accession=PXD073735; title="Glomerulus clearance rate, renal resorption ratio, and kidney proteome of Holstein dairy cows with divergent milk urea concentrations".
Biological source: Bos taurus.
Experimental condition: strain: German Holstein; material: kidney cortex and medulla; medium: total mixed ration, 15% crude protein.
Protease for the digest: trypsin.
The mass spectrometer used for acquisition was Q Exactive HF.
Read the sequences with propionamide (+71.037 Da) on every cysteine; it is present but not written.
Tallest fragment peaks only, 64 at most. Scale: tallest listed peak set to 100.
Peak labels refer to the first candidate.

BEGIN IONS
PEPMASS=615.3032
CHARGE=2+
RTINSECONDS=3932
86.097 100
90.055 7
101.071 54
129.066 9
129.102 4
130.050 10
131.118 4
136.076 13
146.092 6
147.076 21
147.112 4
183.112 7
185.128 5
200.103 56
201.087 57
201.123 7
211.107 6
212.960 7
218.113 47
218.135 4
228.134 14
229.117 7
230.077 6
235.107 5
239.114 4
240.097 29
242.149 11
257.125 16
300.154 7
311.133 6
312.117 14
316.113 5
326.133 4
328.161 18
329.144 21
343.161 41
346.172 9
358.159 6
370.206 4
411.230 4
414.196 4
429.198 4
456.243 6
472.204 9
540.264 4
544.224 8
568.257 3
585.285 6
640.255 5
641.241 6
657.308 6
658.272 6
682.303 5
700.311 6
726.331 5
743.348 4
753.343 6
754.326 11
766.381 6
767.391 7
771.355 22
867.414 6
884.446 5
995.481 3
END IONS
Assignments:
86.097,L/I immonium
90.055,y(1)
101.071,Q immonium
185.128,internal AL
200.103,y(2)-H2O
201.087,y(2)-NH3
201.123,internal DL-CO
211.107,b(2)-NH3
218.113,y(2)
228.134,b(2)
229.117,internal DL
230.077,internal ND
242.149,internal LQ
257.125,internal QQ
300.154,internal DAL
316.113,internal EDA
326.133,b(3)-NH3
328.161,y(3)-H2O
329.144,y(3)-NH3
343.161,b(3)
346.172,y(3)
358.159,internal DLE
370.206,internal LQQ
429.198,internal LEDA
456.243,b(4)
472.204,internal NDLE
568.257,b(5)-NH3
585.285,b(5)
682.303,b(6)-H2O
700.311,b(6)
753.343,b(7)-H2O
754.326,b(7)-NH3
771.355,b(7)
867.414,b(8)-NH3
884.446,b(8)
995.481,b(9)-NH3
Ranked matches:
1) LNDLEDALQQA	0.99
Modifications: none
Theoretical neutral mass: 1228.5935 Da
Precursor error: -1.4 ppm
Explained intensity: 74%
Bonds covered: 9 of 10
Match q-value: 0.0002
Protein match: Keratin, type II cytoskeletal 1 (KRT1, P04264)
Protein positions: 444-454
Taxon: Homo sapiens
Precursor neutral mass: 1228.592 Da
Cleavage: one end was not made by the enzyme
Stretches of unproven order: L1-N2